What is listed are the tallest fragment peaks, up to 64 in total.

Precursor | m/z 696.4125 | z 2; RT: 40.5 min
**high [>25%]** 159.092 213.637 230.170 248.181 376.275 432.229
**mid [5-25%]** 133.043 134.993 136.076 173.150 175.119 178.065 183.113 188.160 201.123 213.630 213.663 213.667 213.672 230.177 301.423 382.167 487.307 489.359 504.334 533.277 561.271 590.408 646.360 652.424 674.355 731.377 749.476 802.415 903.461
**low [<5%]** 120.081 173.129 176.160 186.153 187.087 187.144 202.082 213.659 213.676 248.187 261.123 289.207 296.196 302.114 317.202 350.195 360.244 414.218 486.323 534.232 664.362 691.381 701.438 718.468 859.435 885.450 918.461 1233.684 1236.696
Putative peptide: (+229.16)-SDELQTIK(+229.16) (prob. 99%)
Modified residues: a TMT 6/10/11-plex tag on the N-terminus and a TMT 6/10/11-plex tag on K8
Precursor error: +2.2 ppm
Explained intensity: 45%
Bond coverage: 7 of 7
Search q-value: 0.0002
Species: Mus musculus
Precursor neutral mass: 1390.810 Da
Labelled peaks: y1 at 376.275, y2 at 489.359, y3 at 590.408, y4 at 718.468, b1 at 317.202, b2 at 432.229, b3 at 561.271, b4 at 674.355, b5 at 802.415, b6 at 903.461, y4-NH3 at 701.438, b2-H2O at 414.218, b6-H2O at 885.450, a1 at 289.207, a3 at 533.277, a4 at 646.360, whole tag at 230.170

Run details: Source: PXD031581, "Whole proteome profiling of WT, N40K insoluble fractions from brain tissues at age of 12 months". Sampled organism(s): Mus musculus. Sample conditions: run type: fraction series; material: hippocampus; time: 12 months of age; extract: RIPA-insoluble fraction (8 M urea, 2% SDS); tmt mix: wild type and N40K transgenic; fraction: 35. Protease: trypsin. Instrument and fragmentation method: Q Exactive HF, HCD.